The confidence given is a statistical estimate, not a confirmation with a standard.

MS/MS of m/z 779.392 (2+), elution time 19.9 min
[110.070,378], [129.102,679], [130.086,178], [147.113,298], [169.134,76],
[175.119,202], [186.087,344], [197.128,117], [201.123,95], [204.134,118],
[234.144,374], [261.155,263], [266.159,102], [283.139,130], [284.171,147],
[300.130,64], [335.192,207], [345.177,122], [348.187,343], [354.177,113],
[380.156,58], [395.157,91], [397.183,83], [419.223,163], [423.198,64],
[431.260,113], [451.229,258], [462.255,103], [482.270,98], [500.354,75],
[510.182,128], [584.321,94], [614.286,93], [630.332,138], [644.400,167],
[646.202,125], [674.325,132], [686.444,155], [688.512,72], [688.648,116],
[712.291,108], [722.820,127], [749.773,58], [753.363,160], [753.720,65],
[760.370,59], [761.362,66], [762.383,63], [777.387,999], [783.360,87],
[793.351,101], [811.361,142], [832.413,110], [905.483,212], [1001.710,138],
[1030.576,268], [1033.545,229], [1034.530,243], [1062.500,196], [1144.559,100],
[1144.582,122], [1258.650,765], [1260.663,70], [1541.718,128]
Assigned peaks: y1 (147.113), y2 (204.134), y3 (261.155), y4 (348.187), y5 (419.223), y8 (777.387), y9 (905.483), y11 (1033.545), y13 (1258.650), b2 (186.087), b3 (300.130), b4 (397.183), y1-H2O (129.102), y1-NH3 (130.086), y12-NH3 (1144.582), b4-NH3 (380.156), PQG internal (283.139), PQGA internal (354.177), PQGAK internal (482.270)
Interpretation: ANNPQGAKPNFASGGK
Probability: 0.99
Modified residues: none
Formula: C66H104N22O22
Calculated monoisotopic mass: 1556.7696 Da
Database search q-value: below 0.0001
Protein: Putative alpha-actinin (G4VB07)
Position in protein: 10-25
Precursor neutral mass: 1556.769 Da
Stretches of unproven order: A1-N2, G6-A7, P9-F11

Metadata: Source species: Schistosoma mansoni. Experimental condition: material: male posterior third (back end); time: adult, 45 days after mouse infection; sex: male. Protein cleavage by trypsin.